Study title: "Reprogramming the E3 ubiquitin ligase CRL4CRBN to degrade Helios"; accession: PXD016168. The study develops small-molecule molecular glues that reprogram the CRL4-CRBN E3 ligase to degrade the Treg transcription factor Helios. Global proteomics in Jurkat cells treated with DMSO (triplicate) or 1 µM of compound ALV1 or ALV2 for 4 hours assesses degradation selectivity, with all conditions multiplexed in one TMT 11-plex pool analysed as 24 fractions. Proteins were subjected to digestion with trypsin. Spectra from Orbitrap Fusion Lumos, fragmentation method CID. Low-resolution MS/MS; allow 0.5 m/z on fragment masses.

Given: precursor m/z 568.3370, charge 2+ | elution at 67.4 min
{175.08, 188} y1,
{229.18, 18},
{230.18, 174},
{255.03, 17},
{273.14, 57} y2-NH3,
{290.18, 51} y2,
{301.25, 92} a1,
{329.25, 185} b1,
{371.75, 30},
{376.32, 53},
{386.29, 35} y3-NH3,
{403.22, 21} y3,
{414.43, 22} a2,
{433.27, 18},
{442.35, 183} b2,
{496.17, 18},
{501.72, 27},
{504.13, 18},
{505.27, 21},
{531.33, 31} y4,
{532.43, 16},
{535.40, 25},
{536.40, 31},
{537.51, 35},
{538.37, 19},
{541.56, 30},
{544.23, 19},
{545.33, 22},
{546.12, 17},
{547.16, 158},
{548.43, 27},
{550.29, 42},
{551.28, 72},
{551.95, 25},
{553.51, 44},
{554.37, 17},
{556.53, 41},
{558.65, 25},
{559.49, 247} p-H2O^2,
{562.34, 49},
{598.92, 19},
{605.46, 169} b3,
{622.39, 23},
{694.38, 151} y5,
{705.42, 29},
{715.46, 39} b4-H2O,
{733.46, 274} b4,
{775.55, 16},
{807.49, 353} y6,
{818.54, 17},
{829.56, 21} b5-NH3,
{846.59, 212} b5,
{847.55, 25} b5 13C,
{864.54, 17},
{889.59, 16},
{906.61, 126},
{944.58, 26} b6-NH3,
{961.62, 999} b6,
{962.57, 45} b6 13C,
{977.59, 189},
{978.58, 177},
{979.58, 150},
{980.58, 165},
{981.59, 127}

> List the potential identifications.
(+229.16)-VLYQLDR - almost certain, 99%

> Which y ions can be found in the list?
y1, y2, y3, y4, y5 and y6.

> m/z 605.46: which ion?
m/z 605.46 is identified as b3, representing the first 3 residues (VLY), charge 1+.

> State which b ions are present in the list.
b1, b2, b3, b4, b5 and b6.